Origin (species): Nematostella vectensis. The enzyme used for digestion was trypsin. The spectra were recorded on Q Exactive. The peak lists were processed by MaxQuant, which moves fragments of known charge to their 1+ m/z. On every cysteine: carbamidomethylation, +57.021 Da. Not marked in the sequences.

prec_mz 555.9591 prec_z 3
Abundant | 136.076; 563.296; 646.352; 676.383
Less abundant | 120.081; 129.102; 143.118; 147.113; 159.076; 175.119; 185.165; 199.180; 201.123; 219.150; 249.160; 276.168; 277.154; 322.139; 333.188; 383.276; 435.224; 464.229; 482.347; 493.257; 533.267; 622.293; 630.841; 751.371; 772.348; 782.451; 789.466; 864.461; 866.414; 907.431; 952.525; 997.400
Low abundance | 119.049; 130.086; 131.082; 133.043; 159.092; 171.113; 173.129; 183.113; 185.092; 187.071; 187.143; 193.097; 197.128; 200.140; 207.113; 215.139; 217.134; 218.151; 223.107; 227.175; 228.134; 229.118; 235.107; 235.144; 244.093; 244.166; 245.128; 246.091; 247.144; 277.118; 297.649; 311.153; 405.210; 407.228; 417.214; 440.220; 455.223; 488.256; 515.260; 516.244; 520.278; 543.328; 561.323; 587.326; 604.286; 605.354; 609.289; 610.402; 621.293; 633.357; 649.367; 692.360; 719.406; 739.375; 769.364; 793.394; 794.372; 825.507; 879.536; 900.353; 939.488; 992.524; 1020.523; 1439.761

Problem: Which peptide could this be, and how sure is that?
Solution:
1. LDKYICNIIQETR (99%)

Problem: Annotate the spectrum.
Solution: y1+ (175.119), y2+ (276.168), y3+ (405.210), y4+ (533.267), y5+ (646.352), b2+ (229.118), b4+ (520.278), b5+ (633.357), b6+ (793.394), b7+ (907.431), b8+ (1020.523), y4-H2O+ (515.260), y4-NH3+ (516.244), a2+ (201.123), a8+ (992.524), Imm-C(cam) (133.043), Imm-Y (136.076)

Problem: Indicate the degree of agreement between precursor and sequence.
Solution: Calculated m/z 555.9591 implies an error of -0.1 ppm.

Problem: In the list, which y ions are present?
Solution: y1, y2, y3, y4 and y5.